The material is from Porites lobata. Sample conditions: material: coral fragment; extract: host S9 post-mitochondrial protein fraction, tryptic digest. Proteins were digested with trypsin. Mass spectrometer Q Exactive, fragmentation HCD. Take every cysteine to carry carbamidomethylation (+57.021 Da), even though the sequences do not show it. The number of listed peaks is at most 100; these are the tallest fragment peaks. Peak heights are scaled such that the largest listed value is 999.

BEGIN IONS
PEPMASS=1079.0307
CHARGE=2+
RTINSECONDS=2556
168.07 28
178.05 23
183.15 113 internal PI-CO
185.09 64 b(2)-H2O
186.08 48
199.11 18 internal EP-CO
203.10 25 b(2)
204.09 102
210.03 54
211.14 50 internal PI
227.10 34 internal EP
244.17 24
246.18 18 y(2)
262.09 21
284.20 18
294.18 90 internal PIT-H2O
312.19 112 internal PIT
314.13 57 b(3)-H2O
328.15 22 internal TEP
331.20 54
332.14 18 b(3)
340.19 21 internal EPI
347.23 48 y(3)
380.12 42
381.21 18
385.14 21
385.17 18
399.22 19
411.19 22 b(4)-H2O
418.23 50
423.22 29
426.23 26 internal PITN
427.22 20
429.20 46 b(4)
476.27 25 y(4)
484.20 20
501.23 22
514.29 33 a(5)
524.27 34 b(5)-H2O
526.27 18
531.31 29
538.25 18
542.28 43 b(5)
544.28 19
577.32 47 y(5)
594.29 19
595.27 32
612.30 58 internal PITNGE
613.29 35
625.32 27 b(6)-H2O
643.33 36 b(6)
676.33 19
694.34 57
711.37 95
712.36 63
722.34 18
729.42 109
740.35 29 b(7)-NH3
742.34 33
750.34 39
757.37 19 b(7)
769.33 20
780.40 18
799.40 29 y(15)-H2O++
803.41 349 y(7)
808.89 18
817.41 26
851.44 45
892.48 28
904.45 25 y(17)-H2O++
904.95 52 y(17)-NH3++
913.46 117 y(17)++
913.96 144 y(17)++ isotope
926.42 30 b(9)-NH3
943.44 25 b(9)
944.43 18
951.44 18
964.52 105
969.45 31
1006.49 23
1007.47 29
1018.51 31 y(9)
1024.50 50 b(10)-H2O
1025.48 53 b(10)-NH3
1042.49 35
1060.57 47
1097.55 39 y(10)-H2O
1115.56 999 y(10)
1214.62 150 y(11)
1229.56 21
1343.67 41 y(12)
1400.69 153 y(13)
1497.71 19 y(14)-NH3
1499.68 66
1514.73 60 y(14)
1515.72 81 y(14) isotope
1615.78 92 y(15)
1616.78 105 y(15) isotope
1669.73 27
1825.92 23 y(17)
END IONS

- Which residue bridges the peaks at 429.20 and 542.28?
  The two peaks differ by 113.08; this matches leucine or isoleucine (L/I), residue mass 113.08.

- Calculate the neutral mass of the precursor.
  Neutral mass: 2156.047 Da; formula: (m/z − 1.00728) × 2.

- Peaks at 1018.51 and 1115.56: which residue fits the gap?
  The spacing comes out at 97.05. That corresponds to proline (P), residue mass 97.05.

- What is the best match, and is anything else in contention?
  1. TTEPITNGEVPSQPETETVK | confident, 99%

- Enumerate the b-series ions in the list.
  b2, b3, b4, b5, b6, b7 and b9.